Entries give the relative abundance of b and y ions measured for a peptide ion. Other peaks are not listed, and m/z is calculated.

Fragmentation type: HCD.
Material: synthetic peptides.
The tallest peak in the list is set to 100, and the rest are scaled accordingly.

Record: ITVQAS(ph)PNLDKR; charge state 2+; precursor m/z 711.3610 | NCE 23
175.119	15	y1
215.139	21	b2
303.214	98	y2
418.241	9	y3
442.266	17	b4
513.303	13	b5
531.325	8	y4
554.761	19	y9++
604.295	77	y10++
654.819	41	y11++
680.302	7	b6
742.421	100	y6
891.397	8	b8
909.419	37	y7
980.456	49	y8
1108.515	12	y9
1119.508	54	b10
1207.583	10	y10

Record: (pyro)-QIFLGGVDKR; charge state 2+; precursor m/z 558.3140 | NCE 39
175.119	26	y1
225.123	2	b2
287.669	5	y5++
303.214	100	y2
316.180	16	y6++
372.192	18	b3
372.722	11	y7++
418.241	8	y3
446.256	2	y8++
485.276	2	b4
517.309	3	y4
542.297	1	b5
574.331	14	y5
631.352	85	y6
744.436	20	y7
891.505	4	y8

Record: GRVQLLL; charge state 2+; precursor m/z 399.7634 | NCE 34
132.102	29	y1
214.130	6	b2
221.132	5	b4++
245.186	7	y2
277.674	3	b5++
313.198	5	b3
441.257	68	b4
554.341	100	b5
667.425	27	b6

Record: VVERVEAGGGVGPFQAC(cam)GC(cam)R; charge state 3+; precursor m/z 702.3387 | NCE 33
175.119	11	y1
199.144	4	b2
276.604	1	y4++
335.150	3	y2
376.152	1	y6++
392.171	23	y3
392.222	2	b7++
449.243	5	b9++
449.687	1	y7++
477.754	7	b10++
484.288	6	b4
498.213	40	y8++
526.724	22	y9++
552.202	46	y4
583.356	1	b5
623.239	82	y5
712.399	13	b6
751.297	58	y6
777.407	2	b16++
783.436	10	b7
840.457	8	b8
897.479	9	b9
898.366	37	y7
953.936	5	y18++
954.500	100	b10
995.419	48	y8
1052.440	59	y9
1110.590	53	b12
1354.711	2	b14

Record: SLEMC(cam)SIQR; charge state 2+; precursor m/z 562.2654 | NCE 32
175.119	21	y1
201.123	63	b2
303.178	15	y2
330.166	21	b3
332.166	7	y5++
397.686	2	y6++
416.262	6	y3
503.294	29	y4
663.324	56	y5
794.365	76	y6
923.407	100	y7

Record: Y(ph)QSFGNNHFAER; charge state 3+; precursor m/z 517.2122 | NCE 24
175.119	1	y1
372.096	17	b2
375.199	2	y3
387.188	1	y6++
444.210	2	y7++
459.128	2	b3
472.720	20	y8++
522.267	3	y4
546.255	22	y9++
589.771	100	y10++
653.800	2	y11++
659.326	2	y5
944.433	1	y8

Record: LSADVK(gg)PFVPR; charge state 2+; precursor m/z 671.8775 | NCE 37
175.119	7	y1
201.123	10	b2
272.172	19	y2
371.240	4	y3
387.187	9	b4
429.253	4	y6++
486.256	1	b5
518.309	4	y4
615.361	100	y5
857.499	31	y6
956.568	16	y7
1071.583	14	b9
1142.632	9	y9
1229.664	6	y10